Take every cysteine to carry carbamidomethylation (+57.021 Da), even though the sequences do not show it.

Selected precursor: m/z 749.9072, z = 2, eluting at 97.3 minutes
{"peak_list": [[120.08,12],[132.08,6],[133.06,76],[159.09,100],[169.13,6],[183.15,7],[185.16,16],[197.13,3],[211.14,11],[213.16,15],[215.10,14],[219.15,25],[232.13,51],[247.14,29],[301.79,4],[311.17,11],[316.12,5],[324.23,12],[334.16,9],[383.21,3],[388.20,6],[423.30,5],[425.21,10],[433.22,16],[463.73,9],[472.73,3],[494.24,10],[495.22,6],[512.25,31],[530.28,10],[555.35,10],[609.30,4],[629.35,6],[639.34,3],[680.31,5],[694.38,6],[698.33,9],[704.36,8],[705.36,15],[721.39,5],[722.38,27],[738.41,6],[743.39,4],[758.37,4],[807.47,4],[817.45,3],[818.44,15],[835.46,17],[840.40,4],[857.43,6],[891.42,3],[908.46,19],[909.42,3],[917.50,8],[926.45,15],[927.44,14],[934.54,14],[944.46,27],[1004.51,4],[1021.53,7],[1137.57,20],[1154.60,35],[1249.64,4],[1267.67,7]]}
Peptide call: VFWPVNNSPLLVN, very strong
Elemental formula: C72H107N17O18 | Precursor mass error: +1.2 ppm | Matched intensity: 74% | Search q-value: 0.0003 | Source protein: laccase (SMACR_08663, A0A8S8ZMV0) | Protein positions: 298-310 | Organism: Sordaria macrospora | Neutral mass: 1497.800 Da
Ion assignments: imm. W 159.09; y_1 133.06; y_2 232.13; b_10 1154.60; int(PVNNS) 512.25; b_2 247.14; b_8 944.46; a_2 219.15; b_10-NH3 1137.57; b_3 433.22; int(LV-CO) 185.16; b_8-H2O 926.45; int(LV) 213.16; y_2-NH3 215.10; b_8-NH3 927.44; imm. F 120.08; int(PLL) 324.23; int(PVN) 311.17; int(PL) 211.14; y_5 555.35; b_4 530.28; int(PVNN) 425.21; int(FW) 334.16; int(PL-CO) 183.15; b_11 1267.67; b_5 629.35; b_7 857.43; y_7-H2O 738.41; int(PV-CO) 169.13; int(NNS) 316.12; int(PLLV) 423.30; b_7-NH3 840.40; int(PVNNSP) 609.30; b_6 743.39; int(WPV) 383.21; int(PV) 197.13

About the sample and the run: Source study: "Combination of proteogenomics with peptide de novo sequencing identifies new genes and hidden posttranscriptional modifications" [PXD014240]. Source organism: Sordaria macrospora. Recorded for this sample: strain: R19027 (wild type); genotype: wild type; genome: PRJNA391581; material: mycelium; time: 7 days; medium: BMM liquid medium; method: trypsin digestion, pH 8. Protease: trypsin.